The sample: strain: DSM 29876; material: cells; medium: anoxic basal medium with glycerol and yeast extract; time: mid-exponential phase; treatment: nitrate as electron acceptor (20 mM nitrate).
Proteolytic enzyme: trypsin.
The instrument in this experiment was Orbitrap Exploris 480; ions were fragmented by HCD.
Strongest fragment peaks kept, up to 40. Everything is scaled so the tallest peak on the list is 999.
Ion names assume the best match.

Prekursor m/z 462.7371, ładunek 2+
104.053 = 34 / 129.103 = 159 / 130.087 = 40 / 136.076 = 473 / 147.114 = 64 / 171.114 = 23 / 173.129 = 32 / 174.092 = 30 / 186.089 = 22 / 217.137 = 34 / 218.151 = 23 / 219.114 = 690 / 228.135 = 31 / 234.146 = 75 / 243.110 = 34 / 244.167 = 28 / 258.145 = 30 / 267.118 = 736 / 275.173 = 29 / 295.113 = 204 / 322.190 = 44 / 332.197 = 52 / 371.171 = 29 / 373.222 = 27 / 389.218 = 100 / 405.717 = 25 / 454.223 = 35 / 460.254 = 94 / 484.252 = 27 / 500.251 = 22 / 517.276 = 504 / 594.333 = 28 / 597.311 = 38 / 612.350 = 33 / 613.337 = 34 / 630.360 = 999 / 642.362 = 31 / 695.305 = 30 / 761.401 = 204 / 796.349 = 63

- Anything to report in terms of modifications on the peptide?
  No, there is none to report.

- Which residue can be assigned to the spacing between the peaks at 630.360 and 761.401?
  A residue mass of 131.040, that of methionine (M), matches the observed gap of 131.041.

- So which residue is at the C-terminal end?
  K = lysine.

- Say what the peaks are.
  y1 +K: 147.11
y2 +Q: 275.17
y3 +G: 332.20
y4 +G: 389.22
y5 +A: 460.25
y6 +G: 517.28
y7 +L: 630.36
y8 +M: 761.40
b2 +YM: 295.11
y1-H2O: 129.10
y1-NH3: 130.09
y2-NH3: 258.15
y6-NH3: 500.25
y7-NH3: 613.34
a2: 267.12
precursor-NH3^2: 454.22
internal LG: 171.11
internal GQ: 186.09
internal GGQ: 243.11
immonium M: 104.05
immonium Y: 136.08

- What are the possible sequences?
  YMLGAGGQK
Confidence: very high

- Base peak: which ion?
  The ion y7 accounts for m/z 630.360: the last 7 residues (LGAGGQK), charge 1+.

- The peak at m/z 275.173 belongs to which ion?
  Peak at m/z 275.173, assigned y2: the last 2 residues (QK), charge 1+.

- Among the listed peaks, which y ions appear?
  y1, y2, y3, y4, y5, y6, y7 and y8.